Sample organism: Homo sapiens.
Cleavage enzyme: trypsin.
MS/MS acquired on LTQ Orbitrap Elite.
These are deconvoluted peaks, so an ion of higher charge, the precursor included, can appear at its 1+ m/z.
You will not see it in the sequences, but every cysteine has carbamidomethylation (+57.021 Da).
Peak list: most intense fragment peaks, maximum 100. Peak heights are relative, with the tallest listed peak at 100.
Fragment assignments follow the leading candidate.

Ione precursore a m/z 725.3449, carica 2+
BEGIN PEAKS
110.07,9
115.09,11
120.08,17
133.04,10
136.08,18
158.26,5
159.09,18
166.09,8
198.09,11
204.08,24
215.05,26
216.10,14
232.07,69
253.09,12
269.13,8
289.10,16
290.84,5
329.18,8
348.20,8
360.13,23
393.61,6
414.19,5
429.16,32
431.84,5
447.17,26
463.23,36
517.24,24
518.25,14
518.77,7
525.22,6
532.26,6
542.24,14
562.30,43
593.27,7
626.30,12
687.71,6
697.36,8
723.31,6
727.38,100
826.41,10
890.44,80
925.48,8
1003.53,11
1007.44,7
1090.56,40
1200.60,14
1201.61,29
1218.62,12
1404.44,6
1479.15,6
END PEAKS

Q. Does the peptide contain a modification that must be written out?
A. Modifications to report: none.

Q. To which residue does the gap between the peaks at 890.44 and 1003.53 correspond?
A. For a gap of 113.09, the match is leucine or isoleucine (L/I), with residue mass 113.08.

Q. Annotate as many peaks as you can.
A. 110.07 immonium H | 120.08 immonium F | 133.04 immonium C(cam) | 136.08 immonium Y | 166.09 y1 | 198.09 internal QS-H2O | 204.08 a2 | 216.10 internal QS | 232.07 b2 | 253.09 internal HD | 289.10 internal CQ | 329.18 internal QSI | 348.20 internal PLH | 360.13 b3 | 429.16 b4-H2O | 447.17 b4 | 463.23 internal PLHD | 517.24 y4 | 542.24 b5-H2O | 562.30 internal PLHDV | 593.27 b10++ | 723.31 b6 | 727.38 y6 | 890.44 y7 | 1003.53 y8 | 1090.56 y9 | 1200.60 y10-H2O | 1201.61 y10-NH3 | 1218.62 y10

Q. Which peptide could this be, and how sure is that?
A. ACQSIYPLHDVF
Estimated probability: 99%